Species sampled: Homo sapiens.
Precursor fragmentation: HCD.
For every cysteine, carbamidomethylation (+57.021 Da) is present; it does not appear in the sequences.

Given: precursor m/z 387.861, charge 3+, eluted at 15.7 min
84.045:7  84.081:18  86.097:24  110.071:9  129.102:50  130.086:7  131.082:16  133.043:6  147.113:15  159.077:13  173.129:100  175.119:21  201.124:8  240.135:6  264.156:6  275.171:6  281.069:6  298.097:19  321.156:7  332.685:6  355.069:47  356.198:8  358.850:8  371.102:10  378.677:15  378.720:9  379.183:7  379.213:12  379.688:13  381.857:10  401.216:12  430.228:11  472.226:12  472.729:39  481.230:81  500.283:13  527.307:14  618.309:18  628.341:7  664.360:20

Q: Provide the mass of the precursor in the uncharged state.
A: By the relation M = (m/z − 1.00728) × 3, M is 1160.561 Da.

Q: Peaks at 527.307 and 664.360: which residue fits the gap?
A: Difference 137.053, in line with histidine (H) (residue mass 137.059).

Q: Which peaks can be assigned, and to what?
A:
175.119 → y1
527.307 → y4
264.156 → y4++
664.360 → y5
332.685 → y5++
401.216 → y6++
481.230 → y7++
321.156 → y7+++
358.850 → y8+++
201.124 → b2
472.226 → y7-H2O++
173.129 → a2
381.857 → p-H2O+++
298.097 → internal CH
84.081 → imm K-NH3
86.097 → imm L/I
110.071 → imm H
133.043 → imm C(cam)

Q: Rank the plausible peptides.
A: SICHHSHKR
Confidence in the match: 98%
Alternative assignments: none in contention